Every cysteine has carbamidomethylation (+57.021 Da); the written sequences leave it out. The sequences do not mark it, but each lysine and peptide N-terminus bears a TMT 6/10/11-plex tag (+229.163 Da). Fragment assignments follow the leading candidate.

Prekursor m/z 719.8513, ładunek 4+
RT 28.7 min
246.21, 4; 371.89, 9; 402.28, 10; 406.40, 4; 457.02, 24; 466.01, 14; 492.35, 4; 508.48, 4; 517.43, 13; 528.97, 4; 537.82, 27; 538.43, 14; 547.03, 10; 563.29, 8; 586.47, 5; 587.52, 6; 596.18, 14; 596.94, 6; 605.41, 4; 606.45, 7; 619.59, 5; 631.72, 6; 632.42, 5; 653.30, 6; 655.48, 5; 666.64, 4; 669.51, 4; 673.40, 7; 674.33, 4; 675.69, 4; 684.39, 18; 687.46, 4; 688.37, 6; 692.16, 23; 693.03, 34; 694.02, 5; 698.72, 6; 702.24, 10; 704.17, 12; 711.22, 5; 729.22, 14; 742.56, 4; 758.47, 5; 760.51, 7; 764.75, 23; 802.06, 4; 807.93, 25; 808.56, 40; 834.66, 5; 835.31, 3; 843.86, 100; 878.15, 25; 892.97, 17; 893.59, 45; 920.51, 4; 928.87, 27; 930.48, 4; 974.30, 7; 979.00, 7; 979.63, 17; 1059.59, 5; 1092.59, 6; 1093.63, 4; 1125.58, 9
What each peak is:
* 246.21 = y2
* 605.41 = y5
* 371.89 = y6++
* 930.48 = y8
* 466.01 = y8++
* 729.22 = y13++
* 807.93 = y15++
* 843.86 = y16++
* 892.97 = y17++
* 928.87 = y18++
* 979.00 = y19++
* 402.28 = b2
* 586.47 = b4
* 673.40 = b5
* 760.51 = b6
* 920.51 = b7
* 1092.59 = b9
* 547.03 = b9++
* 1125.58 = y10-NH3
* 764.75 = y14++ or y22+++
* 1093.63 = b9 M+1
Ranked matches:
1. TAPSSSCTAVASAASRPDSTHMVEAR | 99%
Mods: only the fixed ones; Calculated monoisotopic mass: 2875.3755 Da; Mass error: +0.2 ppm; Cleavages seen: 14 of 25; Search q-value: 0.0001; Source protein: Death-inducer obliterator 1 (DIDO1, Q9BTC0); Stretches of unproven order: T1-A2, P3-S4, S12-A13, A14-D18, S19-T20, M22-E24, A25-R26

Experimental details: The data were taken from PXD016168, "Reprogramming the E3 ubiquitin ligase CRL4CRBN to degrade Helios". The biological source of the sample is Homo sapiens. Conditions of this sample: run type: fraction series; strain: Jurkat; material: cells; health: T-cell acute lymphoblastic leukemia cell line; time: 4 hours; tmt channels: vehicle (DMSO) x3, ALV1 1 µM, ALV2 1 µM; fraction: 11. Enzyme: trypsin. Acquired on Orbitrap Fusion Lumos with CID. Fragment m/z values are accurate only to about 0.5.